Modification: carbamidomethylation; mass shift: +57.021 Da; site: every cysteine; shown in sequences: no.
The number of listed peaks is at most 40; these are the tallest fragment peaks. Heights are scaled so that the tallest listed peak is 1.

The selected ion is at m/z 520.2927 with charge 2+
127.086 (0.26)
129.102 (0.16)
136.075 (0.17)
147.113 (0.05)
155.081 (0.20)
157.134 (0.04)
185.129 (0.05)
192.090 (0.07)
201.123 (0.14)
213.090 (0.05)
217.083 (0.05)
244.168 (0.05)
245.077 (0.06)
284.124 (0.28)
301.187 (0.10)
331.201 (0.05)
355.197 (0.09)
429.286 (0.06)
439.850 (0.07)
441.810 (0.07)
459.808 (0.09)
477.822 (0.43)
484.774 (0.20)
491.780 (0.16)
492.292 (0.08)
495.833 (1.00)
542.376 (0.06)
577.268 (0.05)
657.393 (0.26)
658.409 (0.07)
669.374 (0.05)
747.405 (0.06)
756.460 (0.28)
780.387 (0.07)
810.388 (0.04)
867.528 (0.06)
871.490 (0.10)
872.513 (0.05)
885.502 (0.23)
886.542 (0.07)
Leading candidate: GPEVDLKGPK [0.50]; else GPEVDIKGPK [0.50]
These differ only by I and L, which have the same mass.
Measured neutral mass: 1038.571 Da
Peak annotations for the first candidate: [(127.086, "a2"), (129.102, "y1-H2O"), (147.113, "y1"), (155.081, "b2"), (244.168, "y2"), (284.124, "b3"), (301.187, "y3"), (429.286, "y4"), (491.780, "y9^2+"), (657.393, "y6"), (756.460, "y7"), (885.502, "y8")]

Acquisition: In terms of species, the sample is from Homo sapiens. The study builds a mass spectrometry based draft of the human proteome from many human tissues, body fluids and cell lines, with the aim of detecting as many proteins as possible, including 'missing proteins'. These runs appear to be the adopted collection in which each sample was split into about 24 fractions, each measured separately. For digestion, trypsin was used. Ion dissociation was performed by HCD.